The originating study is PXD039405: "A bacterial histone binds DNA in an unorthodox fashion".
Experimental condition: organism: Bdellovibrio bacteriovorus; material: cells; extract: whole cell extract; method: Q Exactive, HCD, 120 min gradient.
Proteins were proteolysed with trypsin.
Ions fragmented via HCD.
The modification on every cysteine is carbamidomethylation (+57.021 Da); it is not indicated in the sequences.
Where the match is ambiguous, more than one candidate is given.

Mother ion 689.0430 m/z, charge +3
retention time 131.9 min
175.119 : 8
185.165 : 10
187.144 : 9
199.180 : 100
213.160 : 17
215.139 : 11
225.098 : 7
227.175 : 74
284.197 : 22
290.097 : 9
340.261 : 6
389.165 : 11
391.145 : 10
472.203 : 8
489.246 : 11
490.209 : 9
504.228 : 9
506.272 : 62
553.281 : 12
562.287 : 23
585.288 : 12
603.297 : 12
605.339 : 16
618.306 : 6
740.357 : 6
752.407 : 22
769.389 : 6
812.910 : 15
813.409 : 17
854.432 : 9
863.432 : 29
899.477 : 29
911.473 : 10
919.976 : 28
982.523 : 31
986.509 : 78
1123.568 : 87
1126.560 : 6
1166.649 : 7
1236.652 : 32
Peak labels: y1 175.119, y4 506.272, y5 605.339, y6 752.407, y7 899.477, y8 986.509, y9 1123.568, y9²⁺ 562.287, y10 1236.652, y13²⁺ 769.389, y14²⁺ 812.910, y15²⁺ 863.432, y16²⁺ 919.976, b2 227.175, b3 340.261, b11 1166.649, y4-NH3 489.246, y9-H2O²⁺ 553.281, y15-H2O²⁺ 854.432, a2 199.180, VI-CO internal 185.165, LT-CO internal 187.144, VI internal 213.160, LT internal 215.139, HS internal 225.098, SSD internal 290.097, SSDV internal 389.165, TSSD internal 391.145, y14²⁺ iso1 813.409
Candidate sequences:
  ILLTSSDVIHSFFVPSFR [very high]
PTMs: none
Chemical formula: C98H149N23O26
Matched intensity: 85%
Bond coverage: 12 of 17
Neutral mass: 2064.107 Da
Residues the ladder does not order: S6-V8, P15-F17